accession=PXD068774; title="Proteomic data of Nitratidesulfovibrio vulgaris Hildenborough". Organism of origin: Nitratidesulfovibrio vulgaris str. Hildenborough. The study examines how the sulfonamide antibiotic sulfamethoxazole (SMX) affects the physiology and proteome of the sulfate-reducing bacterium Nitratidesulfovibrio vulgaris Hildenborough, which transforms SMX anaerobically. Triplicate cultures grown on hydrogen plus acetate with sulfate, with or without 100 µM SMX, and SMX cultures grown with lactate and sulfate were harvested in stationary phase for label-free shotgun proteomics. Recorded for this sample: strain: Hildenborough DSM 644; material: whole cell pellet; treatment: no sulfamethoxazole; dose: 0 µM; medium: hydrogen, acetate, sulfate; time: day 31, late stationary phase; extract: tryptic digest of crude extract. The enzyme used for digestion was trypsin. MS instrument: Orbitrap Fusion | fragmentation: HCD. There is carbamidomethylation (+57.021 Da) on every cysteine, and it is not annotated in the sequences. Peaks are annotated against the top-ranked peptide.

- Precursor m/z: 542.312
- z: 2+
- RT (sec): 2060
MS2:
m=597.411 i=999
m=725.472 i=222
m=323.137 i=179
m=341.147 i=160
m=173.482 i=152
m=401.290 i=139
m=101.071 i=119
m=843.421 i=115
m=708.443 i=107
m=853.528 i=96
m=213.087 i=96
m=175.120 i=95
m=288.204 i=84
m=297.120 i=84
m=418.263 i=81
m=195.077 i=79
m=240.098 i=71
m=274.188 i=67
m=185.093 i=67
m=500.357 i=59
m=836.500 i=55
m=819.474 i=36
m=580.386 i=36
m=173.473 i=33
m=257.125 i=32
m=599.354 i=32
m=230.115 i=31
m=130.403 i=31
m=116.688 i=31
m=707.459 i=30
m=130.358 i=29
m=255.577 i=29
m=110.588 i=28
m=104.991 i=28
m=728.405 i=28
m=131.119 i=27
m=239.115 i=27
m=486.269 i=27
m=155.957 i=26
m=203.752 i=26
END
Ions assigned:
y1 +R: 175.12
y2 +L: 288.20
y3 +L: 401.29
y4 +V: 500.36
y5 +P: 597.41
y6 +Q: 725.47
y7 +Q: 853.53
y5-17: 580.39
y6-17: 708.44
y7-17: 836.50
b2-18: 213.09
b3-18: 341.15
int(TQ): 230.12
int(QQ): 257.13
imm Q: 101.07
Rank 1: ETQQPVLLR
Est. probability: 0.99
Monoisotopic mass: 1082.6084 Da
Cleavages seen: 7 of 8
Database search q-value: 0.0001
Protein match: Indolepyruvate oxidoreductase subunit IorA (DVU_1951, Q72AP1)
Position in protein: 163-171
Protein's organism: Nitratidesulfovibrio vulgaris
Neutral mass: 1082.609 Da